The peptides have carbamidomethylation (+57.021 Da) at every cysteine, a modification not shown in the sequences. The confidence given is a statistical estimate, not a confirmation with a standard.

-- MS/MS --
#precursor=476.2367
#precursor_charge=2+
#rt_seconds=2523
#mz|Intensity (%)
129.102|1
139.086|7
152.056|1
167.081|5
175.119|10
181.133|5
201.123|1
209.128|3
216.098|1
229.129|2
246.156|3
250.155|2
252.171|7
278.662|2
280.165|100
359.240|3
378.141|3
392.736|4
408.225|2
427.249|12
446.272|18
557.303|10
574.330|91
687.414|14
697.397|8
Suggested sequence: S[Phospho]PLQSLAR
Est. probability: 0.99
Modified residues: phosphorylation on S1 | Theoretical neutral mass: 950.4586 Da | Precursor error: +0.2 ppm | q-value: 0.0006 | Order taken from the database: none
Ion assignments: 280.165 [b3-H3PO4]; 574.330 [y5]; 446.272 [y4]; 687.414 [y6]; 427.249 [precursor-H3PO4 2+]; 557.303 [y5-NH3]; 175.119 [y1]; 167.081 [b2-H3PO4]; 392.736 [y7 2+]; 246.156 [y2]; 359.240 [y3]; 378.141 [b3]; 229.129 [y2-NH3]; 278.662 [y5-H2O 2+]; 408.225 [b4-H3PO4]; 201.123 [SL internal]; 216.098 [QS internal]

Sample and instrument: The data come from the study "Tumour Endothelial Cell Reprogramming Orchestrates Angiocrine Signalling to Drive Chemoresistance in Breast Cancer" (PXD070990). This sample is of Mus musculus origin. The sample: strain: MMTV-PyMT tumour-derived cancer cells; material: cultured tumour epithelial cells; time: 2 days; extract: phosphopeptides (TiO2 enrichment). The digesting enzyme was trypsin. Acquisition was done on Q Exactive.